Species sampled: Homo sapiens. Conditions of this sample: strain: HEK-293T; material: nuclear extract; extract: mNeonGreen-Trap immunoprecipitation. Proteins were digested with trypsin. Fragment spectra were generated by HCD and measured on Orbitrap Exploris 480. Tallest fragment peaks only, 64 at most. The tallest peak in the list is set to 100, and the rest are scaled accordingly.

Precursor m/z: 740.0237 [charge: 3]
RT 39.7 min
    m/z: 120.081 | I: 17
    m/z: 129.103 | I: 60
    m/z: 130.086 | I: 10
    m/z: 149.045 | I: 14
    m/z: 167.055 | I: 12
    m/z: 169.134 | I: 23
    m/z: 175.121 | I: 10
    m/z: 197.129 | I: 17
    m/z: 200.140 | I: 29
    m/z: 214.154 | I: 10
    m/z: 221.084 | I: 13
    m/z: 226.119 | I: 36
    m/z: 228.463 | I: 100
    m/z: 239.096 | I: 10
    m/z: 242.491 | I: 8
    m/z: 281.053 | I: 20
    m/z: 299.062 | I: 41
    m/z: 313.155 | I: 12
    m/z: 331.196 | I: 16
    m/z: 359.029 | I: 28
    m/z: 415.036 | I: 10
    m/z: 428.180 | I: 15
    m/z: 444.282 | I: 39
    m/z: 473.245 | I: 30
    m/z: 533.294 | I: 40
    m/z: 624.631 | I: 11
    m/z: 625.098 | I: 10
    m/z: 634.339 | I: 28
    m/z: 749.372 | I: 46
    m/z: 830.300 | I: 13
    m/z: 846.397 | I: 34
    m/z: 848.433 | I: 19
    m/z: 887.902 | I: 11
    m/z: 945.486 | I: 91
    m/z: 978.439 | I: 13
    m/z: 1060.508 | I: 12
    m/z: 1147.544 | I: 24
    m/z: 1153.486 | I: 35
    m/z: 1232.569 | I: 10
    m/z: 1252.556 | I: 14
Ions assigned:
* 533.294 = y5
* 634.339 = y6 +T
* 749.372 = y7 +D
* 848.433 = y8 +V
* 945.486 = y9 +P
* 473.245 = y9++
* 1060.508 = y10 +D
* 1147.544 = y11 +S
* 887.902 = y17++
* 331.196 = b3 +TTK
* 444.282 = b4 +I
* 846.397 = b8
* 129.103 = y1-H2O
* 130.086 = y1-NH3
* 169.134 = int. PV-CO
* 197.129 = int. PV
* 226.119 = int. PQ
Ranking: {"TTKIPCDSPQSDPVDTPTSTK": 0.99}
Theoretical neutral mass: 2217.0471 Da; Precursor mass error: +1.0 ppm; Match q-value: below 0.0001; Organism: Homo sapiens; Neutral mass: 2217.049 Da